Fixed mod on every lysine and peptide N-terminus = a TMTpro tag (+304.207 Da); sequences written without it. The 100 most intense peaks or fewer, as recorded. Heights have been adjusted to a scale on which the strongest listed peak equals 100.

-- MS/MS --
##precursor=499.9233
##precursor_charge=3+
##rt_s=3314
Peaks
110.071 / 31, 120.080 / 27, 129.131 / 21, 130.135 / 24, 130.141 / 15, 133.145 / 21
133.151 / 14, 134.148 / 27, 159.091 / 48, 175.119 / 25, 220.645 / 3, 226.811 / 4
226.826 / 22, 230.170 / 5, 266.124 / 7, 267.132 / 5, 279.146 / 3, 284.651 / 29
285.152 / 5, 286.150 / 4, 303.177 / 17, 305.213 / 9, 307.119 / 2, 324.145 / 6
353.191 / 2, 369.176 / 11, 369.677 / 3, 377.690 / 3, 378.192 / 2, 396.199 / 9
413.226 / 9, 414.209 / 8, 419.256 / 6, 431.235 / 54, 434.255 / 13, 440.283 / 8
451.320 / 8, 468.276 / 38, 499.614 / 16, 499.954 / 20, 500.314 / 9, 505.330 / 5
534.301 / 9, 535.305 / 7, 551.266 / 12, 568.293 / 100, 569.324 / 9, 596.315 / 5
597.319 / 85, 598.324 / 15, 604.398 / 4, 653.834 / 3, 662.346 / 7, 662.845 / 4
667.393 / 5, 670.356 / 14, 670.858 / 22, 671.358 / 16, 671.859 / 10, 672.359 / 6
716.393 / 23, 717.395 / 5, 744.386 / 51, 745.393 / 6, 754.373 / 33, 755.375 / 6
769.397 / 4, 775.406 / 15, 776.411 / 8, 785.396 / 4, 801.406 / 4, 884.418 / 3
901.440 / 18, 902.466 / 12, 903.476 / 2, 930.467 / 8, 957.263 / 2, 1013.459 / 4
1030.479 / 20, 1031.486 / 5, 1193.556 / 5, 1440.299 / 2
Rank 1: YEFWHQQR
Confidence in the match: confident
Competing matches: nothing close
Modifications: only the fixed ones; Calculated monoisotopic mass: 1496.7485 Da; Bond coverage: 7 of 7; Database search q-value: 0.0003; Source protein: Similar to cell wall-associated protein wapA (Bd0109, Q6MRH5); Taxon: Bdellovibrio bacteriovorus; Stretches of unproven order: none
Fragment ions:
110.071: imm H
120.080: imm F
129.131: reporter ion
130.135: reporter ion
130.141: reporter ion
133.145: reporter ion
133.151: reporter ion
134.148: reporter ion
159.091: imm W
175.119: y1
266.124: internal HQ
284.651: y4++
285.152: y4++ M+1
286.150: y2-NH3
303.177: y2
305.213: tag ion
324.145: internal WH
369.176: y5-NH3++
369.677: y5-NH3++ M+1
377.690: y5++
378.192: y5++ M+1
413.226: y3-H2O
414.209: y3-NH3
431.235: y3
440.283: a1
468.276: b1
551.266: y4-NH3
568.293: y4
569.324: a2
597.319: b2
598.324: b2 M+1
716.393: a3
717.395: a3 M+1
744.386: b3
745.393: b3 M+1
754.373: y5
755.375: y5 M+1
884.418: y6-NH3
901.440: y6
902.466: a4
903.476: a4 M+1
930.467: b4
1013.459: y7-NH3
1030.479: y7
1031.486: y7 M+1

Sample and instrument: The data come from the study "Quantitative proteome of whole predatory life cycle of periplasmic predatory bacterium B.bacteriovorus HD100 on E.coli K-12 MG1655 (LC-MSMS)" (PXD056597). Organism(s): Bdellovibrio bacteriovorus HD100. Conditions of this sample: strain: HD100 and K-12 MG1655; material: cell pellet; genotype: wild type; medium: Ca/HEPES buffer. For digestion, trypsin was used. These spectra were measured on Orbitrap Fusion Lumos.